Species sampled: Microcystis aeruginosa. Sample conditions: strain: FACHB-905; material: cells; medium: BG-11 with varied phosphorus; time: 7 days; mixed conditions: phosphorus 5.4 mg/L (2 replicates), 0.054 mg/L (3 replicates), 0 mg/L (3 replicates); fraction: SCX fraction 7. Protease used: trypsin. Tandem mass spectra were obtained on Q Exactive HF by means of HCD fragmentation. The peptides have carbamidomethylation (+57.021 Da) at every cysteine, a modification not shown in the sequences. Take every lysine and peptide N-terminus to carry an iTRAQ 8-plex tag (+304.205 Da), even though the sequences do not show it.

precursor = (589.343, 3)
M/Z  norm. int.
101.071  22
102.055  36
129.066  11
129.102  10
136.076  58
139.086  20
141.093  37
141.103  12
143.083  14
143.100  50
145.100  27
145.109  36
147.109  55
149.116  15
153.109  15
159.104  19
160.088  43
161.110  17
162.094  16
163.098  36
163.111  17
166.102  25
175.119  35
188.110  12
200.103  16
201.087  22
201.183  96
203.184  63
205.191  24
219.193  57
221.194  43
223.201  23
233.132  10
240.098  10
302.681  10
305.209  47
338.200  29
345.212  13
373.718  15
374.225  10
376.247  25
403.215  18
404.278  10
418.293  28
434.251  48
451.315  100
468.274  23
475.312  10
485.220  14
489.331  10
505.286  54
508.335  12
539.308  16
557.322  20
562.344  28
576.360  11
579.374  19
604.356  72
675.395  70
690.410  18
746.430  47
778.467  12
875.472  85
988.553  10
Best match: EAVAAEIAQQK, secure
PTMs: only the fixed ones | Formula: C63[13C]14H132N20[15N]2O24 | Theoretical neutral mass: 1765.0195 Da | Matched intensity: 36% | Bond coverage: 9 of 10 | Source protein: ATP synthase subunit b' (atpF2, B0JWU8) | Location: 104-114 | Organism: Microcystis aeruginosa | Order not fixed by the main ion series: A8-Q9
Assigned peaks:
451.315	y1
875.472	b6
604.356	b3
675.395	b4
505.286	b2
434.251	b1
746.430	b5
305.209	cleaved tag
102.055	imm. E
562.344	y2-NH3
101.071	imm. Q
579.374	y2
690.410	y3-NH3
778.467	y4
576.360	a3
988.553	b7